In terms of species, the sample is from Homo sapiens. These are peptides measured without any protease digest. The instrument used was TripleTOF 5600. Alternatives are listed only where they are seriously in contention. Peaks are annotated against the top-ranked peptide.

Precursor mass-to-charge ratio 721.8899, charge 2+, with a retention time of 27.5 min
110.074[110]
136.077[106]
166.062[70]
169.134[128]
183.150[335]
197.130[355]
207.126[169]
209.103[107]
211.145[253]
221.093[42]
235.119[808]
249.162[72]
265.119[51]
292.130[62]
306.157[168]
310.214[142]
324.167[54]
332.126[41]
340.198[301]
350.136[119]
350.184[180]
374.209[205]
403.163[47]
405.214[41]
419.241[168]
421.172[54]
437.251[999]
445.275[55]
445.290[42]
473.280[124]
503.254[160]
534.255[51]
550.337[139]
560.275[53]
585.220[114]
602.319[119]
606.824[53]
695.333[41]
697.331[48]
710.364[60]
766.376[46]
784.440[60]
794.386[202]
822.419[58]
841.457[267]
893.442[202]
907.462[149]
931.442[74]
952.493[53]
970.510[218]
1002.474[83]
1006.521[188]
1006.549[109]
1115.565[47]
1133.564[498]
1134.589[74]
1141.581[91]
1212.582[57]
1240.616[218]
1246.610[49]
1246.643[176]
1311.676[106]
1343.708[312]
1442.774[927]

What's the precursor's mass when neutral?
From (m/z − 1.00728) × 2 we get 1441.765 Da.

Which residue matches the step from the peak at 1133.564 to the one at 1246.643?
Here the gap is 113.079, a match for leucine or isoleucine (L/I) with its residue mass of 113.084.

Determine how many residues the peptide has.
13 residues in total.

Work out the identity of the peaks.
340.198 (y3 +HAI), 437.251 (y4 +P), 550.337 (y5 +L), 784.440 (y7 +YA), 841.457 (y8 +G), 970.510 (y9 +E), 1133.564 (y10 +Y), 1246.643 (y11 +I), 1343.708 (y12 +P), 197.130 (b2 +VP), 310.214 (b3 +I), 473.280 (b4 +Y), 602.319 (b5 +E), 822.419 (b7 +GY), 893.442 (b8 +A), 1006.521 (b9 +L), 1240.616 (b11 +PH), 1311.676 (b12 +A), 419.241 (y4-H2O), 952.493 (y9-H2O), 1115.565 (y10-H2O), 169.134 (a2), 1442.774 (parent), 183.150 (PI-CO internal), 207.126 (PH-CO internal), 209.103 (HA internal), 211.145 (PI internal), 221.093 (GY internal), 235.119 (PH internal), 292.130 (GYA internal), 306.157 (PHA internal), 332.126 (YEG-H2O internal), 350.136 (YEG internal), 374.209 (PIY internal), 405.214 (GYAL internal), 421.172 (EGYA internal), 503.254 (PIYE internal), 560.275 (PIYEG internal), 110.074 (immonium H), 136.077 (immonium Y)

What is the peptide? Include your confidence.
VPIYEGYALPHAI
Confidence: very strong
Lower-ranked matches: none found

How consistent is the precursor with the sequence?
Theoretical m/z = 721.8876, thus error = +3.3 ppm.

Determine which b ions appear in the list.
b2, b3, b4, b5, b7, b8, b9, b11 and b12.